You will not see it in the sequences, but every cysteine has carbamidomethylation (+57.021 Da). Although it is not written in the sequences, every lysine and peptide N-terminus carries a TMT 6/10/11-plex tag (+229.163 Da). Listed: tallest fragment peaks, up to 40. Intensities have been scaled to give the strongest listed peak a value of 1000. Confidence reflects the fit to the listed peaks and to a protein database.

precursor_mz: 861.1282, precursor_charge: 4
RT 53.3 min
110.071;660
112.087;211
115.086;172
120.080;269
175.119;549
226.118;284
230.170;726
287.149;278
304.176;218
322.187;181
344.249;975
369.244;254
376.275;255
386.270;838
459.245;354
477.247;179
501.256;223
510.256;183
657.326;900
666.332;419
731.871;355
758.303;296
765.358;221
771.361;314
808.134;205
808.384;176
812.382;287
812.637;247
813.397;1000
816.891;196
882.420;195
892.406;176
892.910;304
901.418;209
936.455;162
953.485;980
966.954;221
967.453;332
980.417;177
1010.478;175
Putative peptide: RPPEEDFRHS(ph)PEEDFRQS(ph)PQEHFR, 0.90
Molecular formula: C140[13C]4H212N43[15N]O51P2; Monoisotopic mass: 3440.4928 Da; Source protein: RNA-binding protein 12B (RBM12B, Q8IXT5); Position in protein: 701-724; Organism: Homo sapiens; Observed mass: 3440.484 Da; Stretches of unproven order: P2-D6, F7-S18, P19-E21
Peak assignments: 110.07: immonium H, 112.09: immonium R-NH3, 120.08: immonium F, 175.12: y1, 226.12: internal PQ, 230.17: intact tag, 304.18: y2-H2O, 322.19: y2, 386.27: b1, 459.25: y3, 477.25: b6++, 657.33: y10-H3PO4++, 731.87: b10-H3PO4++, 813.40: y6, 882.42: y7-H3PO4, 892.41: y14-H3PO4++, 892.91: y14-H3PO4++ isotope, 936.46: b6-NH3, 953.49: b6, 966.95: b14-H3PO4++, 967.45: b14-H3PO4++ isotope, 1010.48: y8-H3PO4

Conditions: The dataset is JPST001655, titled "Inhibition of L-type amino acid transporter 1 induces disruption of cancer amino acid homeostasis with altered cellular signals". The material is from Homo sapiens. Phosphoproteomics of three human biliary tract cancer cell lines treated briefly with the LAT1 inhibitor JPH203 versus untreated controls. Cells were treated for 15 or 30 minutes to find immediate phosphorylation signaling changes. Conditions of this sample: material: biliary tract cancer cells; strain: KKU-055; time: 30 min; extract: Fe(III)-IMAC phosphopeptide enrichment. Digested with trypsin. Analysis was carried out on Q Exactive.